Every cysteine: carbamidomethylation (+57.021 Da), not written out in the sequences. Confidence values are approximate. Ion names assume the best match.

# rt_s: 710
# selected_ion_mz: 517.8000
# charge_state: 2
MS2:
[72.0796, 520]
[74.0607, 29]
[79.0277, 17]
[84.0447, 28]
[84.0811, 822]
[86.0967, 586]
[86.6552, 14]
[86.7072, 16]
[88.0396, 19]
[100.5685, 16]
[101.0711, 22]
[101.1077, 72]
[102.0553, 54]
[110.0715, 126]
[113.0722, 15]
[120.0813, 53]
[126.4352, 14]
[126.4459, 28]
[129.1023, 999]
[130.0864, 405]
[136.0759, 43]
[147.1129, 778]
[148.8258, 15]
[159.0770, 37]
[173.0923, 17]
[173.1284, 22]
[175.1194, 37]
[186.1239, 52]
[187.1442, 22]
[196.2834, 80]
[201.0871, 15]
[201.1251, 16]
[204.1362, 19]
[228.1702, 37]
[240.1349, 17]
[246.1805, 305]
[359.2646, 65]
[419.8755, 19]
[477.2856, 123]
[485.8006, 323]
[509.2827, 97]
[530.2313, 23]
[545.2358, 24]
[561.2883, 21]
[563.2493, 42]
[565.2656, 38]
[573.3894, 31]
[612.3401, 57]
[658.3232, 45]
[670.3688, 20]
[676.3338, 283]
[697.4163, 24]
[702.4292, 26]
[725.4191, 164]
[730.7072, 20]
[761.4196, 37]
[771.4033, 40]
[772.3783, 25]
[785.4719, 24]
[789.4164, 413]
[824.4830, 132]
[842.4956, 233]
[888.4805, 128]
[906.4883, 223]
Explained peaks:
* 147.1129 = y1 +K
* 246.1805 = y2 +V
* 359.2646 = y3 +L
* 573.3894 = y5 +TL
* 702.4292 = y6 +E
* 906.4883 = y8 +GM[Oxidation]
* 186.1239 = b2 +KG
* 563.2493 = b5 +M[Oxidation]ET
* 676.3338 = b6 +L
* 789.4164 = b7 +L
* 888.4805 = b8 +V
* 129.1023 = y1-18
* 130.0864 = y1-17
* 228.1702 = y2-18
* 785.4719 = y7-64
* 842.4956 = y8-64
* 545.2358 = b5-18
* 658.3232 = b6-18
* 725.4191 = b7-64
* 771.4033 = b7-18
* 772.3783 = b7-17
* 824.4830 = b8-64
* 101.1077 = a1
* 761.4196 = a7
* 485.8006 = prec-64(2+)
* 509.2827 = prec-17(2+)
* 72.0796 = Imm-V
* 74.0607 = Imm-T
* 84.0447 = Imm-E-18
* 84.0811 = Imm-K-17
* 86.0967 = Imm-L/I
* 102.0553 = Imm-E
Proposed peptide: KGM[Oxidation]ETLLVK (99%)
Formula: C45H83N11O14S; Error: +1.2 ppm; Matched intensity: 87%; Cleavages seen: 8 of 8; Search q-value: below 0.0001; From protein: RNB domain-containing protein (SMACR_07544, A0A8S8ZWR5); Protein positions: 1009-1017; Taxon: Sordaria macrospora

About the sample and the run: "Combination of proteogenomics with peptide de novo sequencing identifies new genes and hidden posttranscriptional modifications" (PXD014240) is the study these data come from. The sample was taken from Sordaria macrospora. The sample: strain: R19027 (wild type); genotype: wild type; genome: PRJNA391581; material: mycelium; time: 7 days; medium: BMM liquid medium; method: trypsin digestion, pH 8. Digest: trypsin.